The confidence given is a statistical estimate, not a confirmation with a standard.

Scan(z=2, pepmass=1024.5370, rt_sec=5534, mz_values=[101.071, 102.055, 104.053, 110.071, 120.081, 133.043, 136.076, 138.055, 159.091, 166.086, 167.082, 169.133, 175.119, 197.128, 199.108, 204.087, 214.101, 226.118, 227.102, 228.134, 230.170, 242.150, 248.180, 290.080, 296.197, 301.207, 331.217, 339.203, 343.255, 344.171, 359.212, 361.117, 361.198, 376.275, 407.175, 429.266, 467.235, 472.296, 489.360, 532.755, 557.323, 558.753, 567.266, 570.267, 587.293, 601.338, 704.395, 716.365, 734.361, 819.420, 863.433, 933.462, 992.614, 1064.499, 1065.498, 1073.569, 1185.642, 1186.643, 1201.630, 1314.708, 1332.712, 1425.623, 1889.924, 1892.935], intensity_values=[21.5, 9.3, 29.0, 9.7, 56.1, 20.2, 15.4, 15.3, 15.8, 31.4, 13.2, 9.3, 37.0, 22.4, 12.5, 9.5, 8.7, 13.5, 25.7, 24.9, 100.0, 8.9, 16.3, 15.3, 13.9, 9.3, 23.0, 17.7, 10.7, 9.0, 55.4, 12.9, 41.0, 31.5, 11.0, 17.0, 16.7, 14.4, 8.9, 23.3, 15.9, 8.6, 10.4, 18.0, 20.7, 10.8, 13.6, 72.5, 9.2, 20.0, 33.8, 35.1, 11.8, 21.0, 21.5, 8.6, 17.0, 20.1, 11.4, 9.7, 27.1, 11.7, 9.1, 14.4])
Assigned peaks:
175.119: y1
361.198: y2
587.293: y4
734.361: y5
1185.642: y9
1332.712: y10
359.212: b1
472.296: b2
601.338: b3
716.365: b4
863.433: b5
1073.569: b7
1201.630: b8
1314.708: b9
344.171: y2-NH3
570.267: y4-NH3
331.217: a1
339.203: int. PLQ
101.071: immonium Q
102.055: immonium E
120.081: immonium F
159.091: immonium W
230.170: cleaved tag
1186.643: y9 13C
Putative peptide: [TMT6plex]-ELEDFPLQLFPEWR, 0.99
PTMs: a TMT 6/10/11-plex tag on the N-terminus
Formula: C95[13C]4H143N20[15N]O26
Calculated mass: 2047.0618 Da
Mass error: -1.1 ppm
Intensity explained: 50%
Cleavages seen: 11 of 13
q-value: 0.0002
Source protein: STEAP family member 4 (STEAP4, A0A669ELA9)
Protein's organism: Oreochromis niloticus
Precursor neutral mass: 2047.059 Da
Residues whose order the peaks leave open: P6-L7, P11-E12

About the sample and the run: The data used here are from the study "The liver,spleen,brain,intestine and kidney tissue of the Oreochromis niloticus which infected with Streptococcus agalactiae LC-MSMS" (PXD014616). The material is from Oreochromis niloticus niloticus. Experimental condition: fraction: 10. Digested with trypsin. Fragmentation: HCD; instrument: Q Exactive.